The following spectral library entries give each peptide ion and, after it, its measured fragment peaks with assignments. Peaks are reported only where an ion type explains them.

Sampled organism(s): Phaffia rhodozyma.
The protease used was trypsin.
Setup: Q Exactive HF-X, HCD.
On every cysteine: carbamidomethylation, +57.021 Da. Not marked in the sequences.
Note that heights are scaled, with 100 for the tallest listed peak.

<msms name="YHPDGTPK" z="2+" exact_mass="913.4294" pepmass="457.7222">
<MZ>110.072 129.102 136.076 147.113 226.155 244.165 273.134 301.129 367.184 371.156 376.190 384.224 402.234 596.304 614.314</MZ>
<intensity>20 20 8 10 10 41 36 100 5 14 14 12 10 18 77</intensity>
<ann>"Imm-H" "y1-H2O" "Imm-Y" "y1" "y2-H2O" "y2" "a2" "b2" "y7-H2O++" "internal-PDGT" "y7++" "y4-H2O" "y4" "y6-H2O" "y6"</ann>
</msms>
Estimated probability: 99%

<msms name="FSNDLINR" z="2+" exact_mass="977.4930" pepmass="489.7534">
<MZ>120.081 175.119 207.113 235.107 272.135 289.162 317.108 402.246 515.330 630.357 727.371 744.399 814.408 831.431</MZ>
<intensity>100 21 27 12 5 13 5 18 24 15 5 36 7 29</intensity>
<ann>"Imm-F" "y1" "a2" "b2" "y2-NH3" "y2" "internal-SND" "y3" "y4" "y5" "y6-NH3" "y6" "y7-NH3" "y7"</ann>
</msms>
Estimated probability: 99%

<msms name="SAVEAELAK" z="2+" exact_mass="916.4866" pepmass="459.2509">
<MZ>129.102 130.086 131.082 143.118 147.113 159.076 171.113 201.087 201.123 218.150 229.118 258.144 300.155 312.118 314.170 330.129 331.234 380.216 429.198 443.213 531.313 642.346 660.356 759.424</MZ>
<intensity>17 9 100 20 16 80 9 8 22 25 22 12 6 6 10 18 21 8 9 7 60 19 96 66</intensity>
<ann>"y1-H2O" "y1-NH3" "a2" "internal-AV-CO" "y1" "b2" "internal-AV" "internal-EA" "y2-NH3" "y2" "internal-VE" "b3" "internal-AVE" "internal-EAE-H2O" "internal-AEL" "internal-EAE" "y3" "y7++" "internal-VEAE" "internal-EAEL" "y5" "y6-H2O" "y6" "y7"</ann>
</msms>
Estimated probability: 99%